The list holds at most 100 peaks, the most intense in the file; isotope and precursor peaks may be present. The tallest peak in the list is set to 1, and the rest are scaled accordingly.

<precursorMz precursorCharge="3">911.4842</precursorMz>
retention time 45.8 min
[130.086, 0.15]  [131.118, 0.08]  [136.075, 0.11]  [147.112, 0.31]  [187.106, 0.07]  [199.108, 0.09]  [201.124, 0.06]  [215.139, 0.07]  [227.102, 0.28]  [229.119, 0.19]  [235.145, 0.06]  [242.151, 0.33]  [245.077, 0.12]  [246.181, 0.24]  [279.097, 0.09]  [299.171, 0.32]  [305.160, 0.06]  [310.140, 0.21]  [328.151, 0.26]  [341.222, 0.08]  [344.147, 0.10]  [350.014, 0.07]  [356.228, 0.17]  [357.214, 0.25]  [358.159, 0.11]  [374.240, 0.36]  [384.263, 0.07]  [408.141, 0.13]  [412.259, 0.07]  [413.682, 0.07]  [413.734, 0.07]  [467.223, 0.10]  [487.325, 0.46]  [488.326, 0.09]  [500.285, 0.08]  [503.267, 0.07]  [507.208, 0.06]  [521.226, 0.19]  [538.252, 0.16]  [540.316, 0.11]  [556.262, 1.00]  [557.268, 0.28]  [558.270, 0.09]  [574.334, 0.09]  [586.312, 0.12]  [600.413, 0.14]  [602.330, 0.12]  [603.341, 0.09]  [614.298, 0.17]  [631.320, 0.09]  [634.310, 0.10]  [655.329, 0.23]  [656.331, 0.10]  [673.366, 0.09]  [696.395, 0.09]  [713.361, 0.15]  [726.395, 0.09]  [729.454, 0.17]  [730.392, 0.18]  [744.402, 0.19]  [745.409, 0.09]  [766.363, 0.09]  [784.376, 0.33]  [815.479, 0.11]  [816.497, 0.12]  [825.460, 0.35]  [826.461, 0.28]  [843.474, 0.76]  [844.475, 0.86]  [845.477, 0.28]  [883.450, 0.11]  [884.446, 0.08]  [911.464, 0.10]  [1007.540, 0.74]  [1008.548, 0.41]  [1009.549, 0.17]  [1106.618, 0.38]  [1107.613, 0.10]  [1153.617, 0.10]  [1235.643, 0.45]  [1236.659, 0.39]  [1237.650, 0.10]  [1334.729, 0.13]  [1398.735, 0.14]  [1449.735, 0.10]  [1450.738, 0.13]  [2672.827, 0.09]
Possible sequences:
1. IQGIGAGFVPETLDVEVYDEIIQVK: 99%
Mods: none | Molecular formula: C125H198N28O40 | Mass error: -0.5 ppm | Share of listed intensity explained: 78% | Bonds covered: 18 of 24 | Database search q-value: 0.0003 | Neutral mass: 2731.431 Da | Order not shown by the fragments: I1-Q2, G5-A6, G7-F8, P10-L13
Assignments: 130.086 y1-NH3; 136.075 immonium Y; 147.112 y1; 199.108 internal PE-CO; 201.124 internal LD-CO; 215.139 internal TL; 227.102 internal PE; 229.119 internal LD; 242.151 b2; 245.077 internal DE; 246.181 y2; 279.097 internal YD; 299.171 b3; 310.140 internal PET-H2O; 328.151 internal PET; 344.147 internal DVE; 356.228 y6-H2O^2; 357.214 y3-NH3; 358.159 internal DEI; 374.240 y3; 384.263 a4; 408.141 internal YDE; 412.259 b4; 413.734 y7-H2O^2; 487.325 y4; 488.326 y4 M+1; 507.208 internal EVYD; 521.226 internal YDEI; 540.316 b6; 556.262 internal PETLD; 557.268 internal PETLD M+1; 558.270 internal PETLD M+2; 600.413 y5; 655.329 internal PETLDV; 656.331 internal PETLDV M+1; 726.395 b8-H2O; 729.454 y6; 744.402 b8; 745.409 b8 M+1; 815.479 a9; 825.460 b9-H2O; 826.461 b9-H2O M+1; 843.474 b9; 844.475 y7; 845.477 y7 M+1; 1007.540 y8; 1008.548 y8 M+1; 1009.549 y8 M+2; 1106.618 y9; 1107.613 y9 M+1; 1235.643 y10; 1334.729 y11; 1398.735 b14; 1449.735 y12; 1450.738 y12 M+1

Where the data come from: The protease here was trypsin. The mass spectrometer used was Q Exactive HF, with HCD as the fragmentation method.